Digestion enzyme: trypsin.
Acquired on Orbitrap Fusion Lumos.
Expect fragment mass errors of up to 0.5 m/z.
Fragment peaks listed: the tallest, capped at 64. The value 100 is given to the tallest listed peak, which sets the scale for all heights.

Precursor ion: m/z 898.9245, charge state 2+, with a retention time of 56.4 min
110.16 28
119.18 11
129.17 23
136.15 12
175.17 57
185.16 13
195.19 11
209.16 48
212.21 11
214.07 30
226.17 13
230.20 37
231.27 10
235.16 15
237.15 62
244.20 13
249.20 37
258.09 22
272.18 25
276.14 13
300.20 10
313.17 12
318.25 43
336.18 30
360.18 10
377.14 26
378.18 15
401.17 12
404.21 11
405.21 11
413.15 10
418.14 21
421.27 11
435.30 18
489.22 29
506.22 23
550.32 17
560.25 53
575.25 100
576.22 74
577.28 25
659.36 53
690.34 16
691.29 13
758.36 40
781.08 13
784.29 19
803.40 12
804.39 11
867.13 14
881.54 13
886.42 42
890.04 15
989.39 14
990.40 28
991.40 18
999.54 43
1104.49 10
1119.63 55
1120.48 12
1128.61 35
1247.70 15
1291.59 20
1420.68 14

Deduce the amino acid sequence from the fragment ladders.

Taking the precursor at m/z 898.9245 with its charge of 2+, we get a neutral mass of 1795.834 Da.

Reading the y ions from the C-terminus, with water plus a proton (19.018) as the start:
y1 175.17: +156.15 = R
y3 418.14: +242.97 = a gap, perhaps D + K/Q, or E + N, or G + W, or R + S
y4 489.22: +71.08 = A
y5 560.25: +71.03 = A
y6 659.36: +99.11 = V
y7 758.36: +99.00 = V
y8 886.42: +128.06 = K/Q
y9 999.54: +113.12 = L/I
y10 1128.61: +129.07 = E
y12 1420.68: +292.07 = a gap, perhaps E + Y
Difference between MH+ and the last y ion: 376.16 = an unassigned stretch

b ladder from the N-terminus, baseline proton = 1.007:
b2 249.20: +248.19 = a gap, perhaps F + T, or M(+15.99) + T
b3 377.14: +127.94 = K/Q
b4 506.22: +129.08 = E

From b 506.22, y 1128.61 and the neutral mass: 163.02 = Y

Together the steps give <248.19>(K/Q)EYEL(K/Q)VVAA<242.97>R, with each open stretch written as its mass. Mass does not tell L from I, so L stands for either.

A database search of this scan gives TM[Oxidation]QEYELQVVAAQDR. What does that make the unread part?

248.19 = TM[Oxidation] (calculated 248.083)
242.97 = QD (calculated 243.086)
Peptide mass: 1795.841 Da (calculated).

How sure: 99%
Fragment matches: 175.17 (y1) | 659.36 (y6) | 560.25 (y5) | 999.54 (y9) | 886.42 (y8) | 758.36 (y7) | 249.20 (b2) | 1128.61 (y10) | 489.22 (y4) | 377.14 (b3) | 506.22 (b4) | 418.14 (y3) | 1291.59 (y11 or b11-NH3) | 890.04 (precursor-H2O++) | 1420.68 (y12) | 401.17 (y3-NH3) | 136.15 (imm. Y) | 360.18 (b3-NH3)